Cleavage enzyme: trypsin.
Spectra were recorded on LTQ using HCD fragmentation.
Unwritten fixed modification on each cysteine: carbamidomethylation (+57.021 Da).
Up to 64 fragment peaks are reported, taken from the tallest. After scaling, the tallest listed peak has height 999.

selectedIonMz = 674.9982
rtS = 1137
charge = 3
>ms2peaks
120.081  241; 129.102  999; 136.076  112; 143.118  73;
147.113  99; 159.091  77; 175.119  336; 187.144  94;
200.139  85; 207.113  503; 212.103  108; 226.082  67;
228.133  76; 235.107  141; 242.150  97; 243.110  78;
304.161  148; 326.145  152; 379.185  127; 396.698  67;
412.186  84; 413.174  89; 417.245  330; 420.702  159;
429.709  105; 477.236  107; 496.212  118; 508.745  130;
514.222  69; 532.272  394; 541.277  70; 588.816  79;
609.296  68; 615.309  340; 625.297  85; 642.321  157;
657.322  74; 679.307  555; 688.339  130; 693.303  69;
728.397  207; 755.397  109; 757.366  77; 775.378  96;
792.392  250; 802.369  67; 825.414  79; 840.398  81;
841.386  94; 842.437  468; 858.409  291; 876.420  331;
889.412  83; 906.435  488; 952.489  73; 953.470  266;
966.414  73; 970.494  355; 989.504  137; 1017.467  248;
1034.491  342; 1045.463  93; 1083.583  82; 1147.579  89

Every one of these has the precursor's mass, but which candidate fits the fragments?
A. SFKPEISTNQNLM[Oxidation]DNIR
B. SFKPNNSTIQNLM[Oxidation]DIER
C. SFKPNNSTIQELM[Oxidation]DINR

Candidate B. The b and y ion matches total 2 for A, 15 for B and 9 for C.

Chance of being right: 0.90
Fragment annotation: {"679.307": "y5+", "207.113": "a2+", "906.435": "y7+", "842.437": "y7-CH4SO+", "532.272": "y4+", "970.494": "y8-CH4SO+", "1034.491": "y8+", "615.309": "y5-CH4SO+", "175.119": "y1+", "876.420": "b8+", "417.245": "y3+", "858.409": "b8-H2O+", "792.392": "y6+", "1017.467": "y8-NH3+", "120.081": "imm F", "728.397": "y6-CH4SO+", "326.145": "int. PNN", "304.161": "y2+", "235.107": "b2+", "989.504": "b9+", "508.745": "y8-H2O++", "688.339": "b6+", "379.185": "b7-H2O++", "212.103": "int. PN", "429.709": "b8-H2O++", "242.150": "int. IQ", "775.378": "b7+", "413.174": "int. PNNS", "1147.579": "y9+", "200.139": "int. NL-CO", "889.412": "y7-NH3+", "1083.583": "y9-CH4SO+", "243.110": "int. QN", "757.366": "b7-H2O+", "228.133": "int. NL", "514.222": "int. PNNST", "396.698": "y6++"}